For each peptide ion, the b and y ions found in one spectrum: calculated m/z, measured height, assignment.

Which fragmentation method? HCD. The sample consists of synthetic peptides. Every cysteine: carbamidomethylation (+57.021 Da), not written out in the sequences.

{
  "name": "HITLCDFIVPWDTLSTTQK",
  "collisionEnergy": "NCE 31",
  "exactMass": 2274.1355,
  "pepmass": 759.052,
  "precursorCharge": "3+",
  "peaks": [[147.113,140,"y1+"],[370.673,69,"b6++"],[376.219,62,"y3+"],[444.208,48,"b7++"],[465.282,78,"b4+"],[477.267,48,"y4+"],[500.750,68,"b8++"],[564.299,144,"y5+"],[588.798,750,"y10++"],[638.333,119,"y11++"],[740.340,370,"b6+"],[778.430,104,"y7+"],[887.408,698,"b7+"],[893.457,288,"y8+"],[1000.492,524,"b8+"],[1079.537,213,"y9+"],[1099.560,332,"b9+"],[1176.589,999,"y10+"],[1275.658,90,"y11+"]]
}

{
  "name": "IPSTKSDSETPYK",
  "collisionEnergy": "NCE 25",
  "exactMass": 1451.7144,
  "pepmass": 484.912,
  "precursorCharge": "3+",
  "peaks": [[147.113,20,"y1+"],[211.144,26,"b2+"],[310.176,4,"y2+"],[365.193,6,"b7++"],[407.229,31,"y3+"],[473.230,1,"b9++"],[508.277,27,"y4+"],[523.754,4,"b10++"],[527.756,15,"y9++"],[572.280,4,"b11++"],[578.280,33,"y10++"],[621.796,267,"y11++"],[637.319,6,"y5+"],[670.322,999,"y12++"],[724.351,23,"y6+"],[839.378,11,"y7+"],[926.410,30,"y8+"],[1046.500,2,"b10+"],[1054.505,7,"y9+"],[1155.553,2,"y10+"]]
}

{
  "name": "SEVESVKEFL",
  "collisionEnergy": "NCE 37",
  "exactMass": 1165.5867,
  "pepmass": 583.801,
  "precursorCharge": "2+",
  "peaks": [[132.102,129,"y1+"],[217.082,999,"b2+"],[279.170,67,"y2+"],[316.150,220,"b3+"],[408.213,18,"y3+"],[426.229,82,"y7++"],[445.193,31,"b4+"],[532.225,16,"b5+"],[536.308,236,"y4+"],[631.293,9,"b6+"],[635.376,45,"y5+"],[722.408,71,"y6+"],[851.451,44,"y7+"],[888.431,64,"b8+"],[950.519,19,"y8+"]]
}

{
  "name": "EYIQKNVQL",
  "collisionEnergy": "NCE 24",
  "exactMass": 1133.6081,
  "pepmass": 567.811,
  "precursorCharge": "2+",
  "peaks": [[132.102,348,"y1+"],[260.160,571,"y2+"],[293.113,999,"b2+"],[359.229,77,"y3+"],[365.216,56,"y6++"],[388.701,32,"b6++"],[406.197,212,"b3+"],[421.758,468,"y7++"],[438.235,168,"b7++"],[473.272,45,"y4+"],[502.264,340,"b8++"],[503.290,51,"y8++"],[534.256,109,"b4+"],[601.367,637,"y5+"],[662.351,43,"b5+"],[729.425,917,"y6+"],[776.394,139,"b6+"],[842.509,727,"y7+"],[875.462,523,"b7+"],[1003.521,138,"b8+"]]
}

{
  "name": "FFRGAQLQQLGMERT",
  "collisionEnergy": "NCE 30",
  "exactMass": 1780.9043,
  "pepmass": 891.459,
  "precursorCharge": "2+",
  "peaks": [[276.167,533,"y2+"],[295.144,147,"b2+"],[405.209,99,"y3+"],[451.245,514,"b3+"],[536.250,119,"y4+"],[538.785,83,"b9++"],[579.304,171,"b5+"],[593.271,376,"y5+"],[623.838,91,"b11++"],[706.355,152,"y6+"],[707.362,250,"b6+"],[744.391,218,"y13++"],[817.925,210,"y14++"],[820.446,171,"b7+"],[831.930,999,"b14++"],[834.414,241,"y7+"],[948.505,290,"b8+"],[962.472,341,"y8+"],[1075.556,272,"y9+"],[1076.564,394,"b9+"],[1189.648,216,"b10+"],[1203.615,220,"y10+"],[1246.669,91,"b11+"],[1274.652,97,"y11+"],[1331.674,533,"y12+"],[1377.710,98,"b12+"],[1506.752,184,"b13+"]]
}

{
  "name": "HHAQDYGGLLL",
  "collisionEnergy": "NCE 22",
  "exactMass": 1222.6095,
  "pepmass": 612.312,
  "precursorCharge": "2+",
  "peaks": [[132.102,45,"y1+"],[245.186,354,"y2+"],[275.125,20,"b2+"],[346.162,10,"b3+"],[433.681,218,"b8++"],[474.221,18,"b4+"],[490.223,832,"b9++"],[546.765,534,"b10++"],[589.248,30,"b5+"],[635.376,9,"y6+"],[750.403,11,"y7+"],[752.311,57,"b6+"],[809.333,27,"b7+"],[866.354,312,"b8+"],[979.438,999,"b9+"],[1092.522,92,"b10+"]]
}

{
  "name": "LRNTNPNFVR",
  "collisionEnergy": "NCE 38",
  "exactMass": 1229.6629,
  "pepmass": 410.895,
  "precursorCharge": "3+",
  "peaks": [[175.119,947,"y1+"],[270.192,230,"b2+"],[274.187,362,"y2+"],[300.167,13,"b5++"],[316.679,211,"y5++"],[348.693,16,"b6++"],[384.235,185,"b3+"],[421.256,874,"y3+"],[485.283,465,"b4+"],[535.299,990,"y4+"],[559.297,8,"y9++"],[599.326,999,"b5+"],[632.352,590,"y5+"],[746.394,7,"y6+"],[810.422,22,"b7+"]]
}